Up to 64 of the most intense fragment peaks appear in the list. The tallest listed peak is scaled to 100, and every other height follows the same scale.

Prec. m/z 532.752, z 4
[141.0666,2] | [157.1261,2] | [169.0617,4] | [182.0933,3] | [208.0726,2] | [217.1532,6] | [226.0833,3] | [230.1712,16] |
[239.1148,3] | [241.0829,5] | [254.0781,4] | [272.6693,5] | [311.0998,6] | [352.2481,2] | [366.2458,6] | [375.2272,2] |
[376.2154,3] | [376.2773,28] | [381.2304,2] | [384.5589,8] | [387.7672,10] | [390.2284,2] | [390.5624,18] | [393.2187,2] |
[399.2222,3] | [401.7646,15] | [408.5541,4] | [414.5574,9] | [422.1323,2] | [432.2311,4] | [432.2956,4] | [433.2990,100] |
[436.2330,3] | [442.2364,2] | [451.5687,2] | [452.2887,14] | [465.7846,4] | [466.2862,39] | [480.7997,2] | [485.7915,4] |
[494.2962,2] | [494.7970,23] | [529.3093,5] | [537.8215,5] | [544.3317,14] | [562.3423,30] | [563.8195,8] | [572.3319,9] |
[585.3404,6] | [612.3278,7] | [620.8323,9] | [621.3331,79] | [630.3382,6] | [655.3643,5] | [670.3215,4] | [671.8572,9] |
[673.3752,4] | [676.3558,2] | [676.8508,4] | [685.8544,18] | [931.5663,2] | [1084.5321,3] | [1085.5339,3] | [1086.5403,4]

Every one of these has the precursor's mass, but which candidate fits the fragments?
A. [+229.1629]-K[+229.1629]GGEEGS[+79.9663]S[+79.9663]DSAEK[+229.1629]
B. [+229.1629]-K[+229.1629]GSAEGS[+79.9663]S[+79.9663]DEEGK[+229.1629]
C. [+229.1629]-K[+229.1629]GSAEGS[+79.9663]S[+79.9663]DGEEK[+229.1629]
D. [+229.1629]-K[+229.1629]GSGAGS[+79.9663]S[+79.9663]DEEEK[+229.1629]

Option B, [+229.1629]-K[+229.1629]GSAEGS[+79.9663]S[+79.9663]DEEGK[+229.1629]. The counts of b and y ions that match are 1 for A, 9 for B, 6 for C and 2 for D.

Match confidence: 99%
Assignments: {"y2++": 217.1532, "cleaved tag": 230.1712, "y3-H2O++": 272.6693, "b3++": 366.2458, "y1": 376.2773, "b4++": 401.7646, "y2": 433.2990, "b5++": 466.2862, "b6-H2O++": 485.7915, "b6++": 494.7970, "b7-H3PO4++": 529.3093, "y3-H2O": 544.3317, "y3": 562.3423, "b9-H3PO4++": 670.3215, "y4-H2O": 673.3752, "b5": 931.5663}